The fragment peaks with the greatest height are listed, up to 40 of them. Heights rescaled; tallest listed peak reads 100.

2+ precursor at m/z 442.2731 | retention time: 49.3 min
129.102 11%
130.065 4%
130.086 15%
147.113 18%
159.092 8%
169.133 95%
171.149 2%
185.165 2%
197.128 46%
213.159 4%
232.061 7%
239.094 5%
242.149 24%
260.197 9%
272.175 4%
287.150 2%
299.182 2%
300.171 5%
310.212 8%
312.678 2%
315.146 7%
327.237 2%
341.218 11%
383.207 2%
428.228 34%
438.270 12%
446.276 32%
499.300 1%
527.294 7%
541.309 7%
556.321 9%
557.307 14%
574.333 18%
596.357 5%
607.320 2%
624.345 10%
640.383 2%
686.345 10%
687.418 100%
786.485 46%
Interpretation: PVIQWLK [very strong, 99%]
Modified residues: none
Molecular formula: C44H70N10O9
Monoisotopic mass: 882.5327 Da
Share of listed intensity explained: 94%
Cleavages seen: 6 of 6
Observed mass: 882.532 Da
Stretches of unproven order: none
Explained peaks:
129.102 11% [y1-H2O]
130.065 4% [?]
130.086 15% [y1-NH3]
147.113 18% [y1]
159.092 8% [imm W]
169.133 95% [a2]
171.149 2% [?]
185.165 2% [internal VI-CO]
197.128 46% [b2]
213.159 4% [internal VI]
232.061 7% [?]
239.094 5% [?]
242.149 24% [internal IQ]
260.197 9% [y2]
272.175 4% [internal WL-CO]
287.150 2% [internal QW-CO]
299.182 2% [?]
300.171 5% [internal WL]
310.212 8% [b3]
312.678 2% [?]
315.146 7% [internal QW]
327.237 2% [?]
341.218 11% [internal VIQ]
383.207 2% [?]
428.228 34% [internal IQW]
438.270 12% [b4]
446.276 32% [y3]
499.300 1% [?]
527.294 7% [internal VIQW]
541.309 7% [internal IQWL]
556.321 9% [y4-H2O]
557.307 14% [y4-NH3]
574.333 18% [y4]
596.357 5% [a5]
607.320 2% [b5-NH3]
624.345 10% [b5]
640.383 2% [?]
686.345 10% [?]
687.418 100% [y5]
786.485 46% [y6]

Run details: Species sampled: Homo sapiens. For digestion, trypsin was used. The technique used to fragment the peptides was HCD.